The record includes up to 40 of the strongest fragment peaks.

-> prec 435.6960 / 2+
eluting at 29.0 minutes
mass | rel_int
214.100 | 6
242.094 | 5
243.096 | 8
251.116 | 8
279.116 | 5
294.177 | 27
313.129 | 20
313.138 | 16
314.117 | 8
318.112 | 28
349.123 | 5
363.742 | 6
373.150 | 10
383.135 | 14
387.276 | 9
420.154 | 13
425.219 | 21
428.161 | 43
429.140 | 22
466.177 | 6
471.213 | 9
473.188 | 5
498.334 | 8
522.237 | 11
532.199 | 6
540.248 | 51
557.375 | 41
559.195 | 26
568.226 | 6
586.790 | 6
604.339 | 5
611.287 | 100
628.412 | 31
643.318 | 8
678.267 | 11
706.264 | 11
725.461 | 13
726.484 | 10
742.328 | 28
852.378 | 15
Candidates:
1. QMADMFK: 99%
Elemental formula: C37H59N9O11S2
Mass error: -0.1 ppm
Share of listed intensity explained: 59%
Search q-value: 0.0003
From protein: Signal recognition particle protein (srp, A0A0H3CCF4)
Location: 423-429
Organism: Caulobacter vibrioides
Fragment matches:
b2-H2O: 242.094
int(MF): 279.116
y2: 294.177
b3-H2O: 313.129
b3-NH3: 314.117
int(MAD): 318.112
y3: 425.219
b4-H2O: 428.161
b4-NH3: 429.140
y4-H2O: 522.237
y4: 540.248
b5-H2O: 559.195
y5: 611.287
b6-H2O: 706.264
y6: 742.328

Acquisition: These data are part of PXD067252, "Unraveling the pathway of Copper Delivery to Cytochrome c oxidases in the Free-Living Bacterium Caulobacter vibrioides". Sample: Caulobacter vibrioides NA1000. Sample conditions: strain: NA1000; material: whole cells. The protease used was trypsin. Source instrument: timsTOF Pro.